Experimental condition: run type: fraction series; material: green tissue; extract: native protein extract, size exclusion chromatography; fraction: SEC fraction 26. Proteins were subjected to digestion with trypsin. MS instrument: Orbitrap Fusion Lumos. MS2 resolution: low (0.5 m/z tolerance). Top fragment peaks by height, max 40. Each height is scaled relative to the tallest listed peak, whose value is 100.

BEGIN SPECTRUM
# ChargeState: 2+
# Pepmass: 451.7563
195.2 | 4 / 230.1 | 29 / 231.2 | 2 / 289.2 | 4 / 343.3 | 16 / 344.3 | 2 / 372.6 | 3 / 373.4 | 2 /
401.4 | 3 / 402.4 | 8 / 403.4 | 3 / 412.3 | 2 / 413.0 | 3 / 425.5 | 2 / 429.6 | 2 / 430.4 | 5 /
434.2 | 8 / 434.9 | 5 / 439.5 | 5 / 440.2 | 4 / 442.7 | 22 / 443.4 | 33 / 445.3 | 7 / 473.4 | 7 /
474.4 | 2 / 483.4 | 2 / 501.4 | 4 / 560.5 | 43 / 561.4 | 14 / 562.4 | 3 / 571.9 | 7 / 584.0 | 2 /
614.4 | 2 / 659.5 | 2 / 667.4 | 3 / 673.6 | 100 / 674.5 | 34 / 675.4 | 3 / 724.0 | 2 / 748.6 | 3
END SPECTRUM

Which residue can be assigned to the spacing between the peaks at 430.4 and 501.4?
The gap is 71.0, which matches alanine (A), residue mass 71.0.

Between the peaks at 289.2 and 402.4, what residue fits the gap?
The match is leucine or isoleucine (L/I): gap 113.2, residue mass 113.1.

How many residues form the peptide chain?
It has 8 residues.

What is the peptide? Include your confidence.
TQLSAINR (0.99)

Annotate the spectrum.
b_2+: 230.1
y_2+: 289.2
b_3+: 343.3
y_7++: 401.4
y_3+: 402.4
y_3+ M+1: 403.4
b_4-H2O+: 412.3
b_4+: 430.4
precursor-H2O++: 442.7
b_5-H2O+: 483.4
b_5+: 501.4
y_5+: 560.5
y_5+ M+1: 561.4
b_6+: 614.4
y_6+: 673.6
y_6+ M+1: 674.5